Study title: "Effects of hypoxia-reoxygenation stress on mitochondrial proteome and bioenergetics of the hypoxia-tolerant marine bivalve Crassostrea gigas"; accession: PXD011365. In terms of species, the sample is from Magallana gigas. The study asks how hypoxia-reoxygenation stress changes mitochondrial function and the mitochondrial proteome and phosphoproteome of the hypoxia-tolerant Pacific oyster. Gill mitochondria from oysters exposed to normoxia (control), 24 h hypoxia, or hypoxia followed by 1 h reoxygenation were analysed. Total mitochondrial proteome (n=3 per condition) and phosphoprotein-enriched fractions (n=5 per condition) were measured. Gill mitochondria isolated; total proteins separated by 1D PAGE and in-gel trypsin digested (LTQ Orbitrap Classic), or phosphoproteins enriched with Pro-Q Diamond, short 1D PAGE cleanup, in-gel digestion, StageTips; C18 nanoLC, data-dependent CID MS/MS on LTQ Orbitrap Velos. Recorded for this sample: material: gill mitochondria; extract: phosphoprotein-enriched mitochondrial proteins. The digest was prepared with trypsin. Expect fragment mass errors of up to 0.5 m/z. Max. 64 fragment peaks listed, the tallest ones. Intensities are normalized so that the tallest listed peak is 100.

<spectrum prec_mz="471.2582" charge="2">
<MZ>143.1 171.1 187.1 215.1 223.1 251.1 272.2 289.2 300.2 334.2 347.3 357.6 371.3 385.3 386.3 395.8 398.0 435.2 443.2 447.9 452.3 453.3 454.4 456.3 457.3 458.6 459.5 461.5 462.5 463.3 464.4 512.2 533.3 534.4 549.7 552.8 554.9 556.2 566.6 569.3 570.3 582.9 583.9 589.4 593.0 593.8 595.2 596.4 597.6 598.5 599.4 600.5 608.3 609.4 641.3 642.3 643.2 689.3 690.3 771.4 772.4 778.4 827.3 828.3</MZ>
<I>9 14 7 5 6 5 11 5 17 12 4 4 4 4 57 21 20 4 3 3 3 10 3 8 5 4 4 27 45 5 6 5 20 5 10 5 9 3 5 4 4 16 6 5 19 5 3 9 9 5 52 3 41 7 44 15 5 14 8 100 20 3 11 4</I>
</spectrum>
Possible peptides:
1) GLYFNSLK, probability 95%
Modified residues: none
Elemental formula: C45H68N10O12
Theoretical neutral mass: 940.5018 Da
Error: +0.0 ppm
Backbone bonds with an ion: 3 of 7
Stretches of unproven order: G1-L2, F4-N5, S6-K8
Identified fragments: 143.1 (a2) | 171.1 (b2) | 334.2 (b3) | 347.3 (y3) | 386.3 (y6^2) | 443.2 (y4-18) | 453.3 (a4) | 462.5 (parent-18^2) | 608.3 (y5) | 609.4 (y5+i) | 771.4 (y6) | 772.4 (y6+i) | 778.4 (b7-17)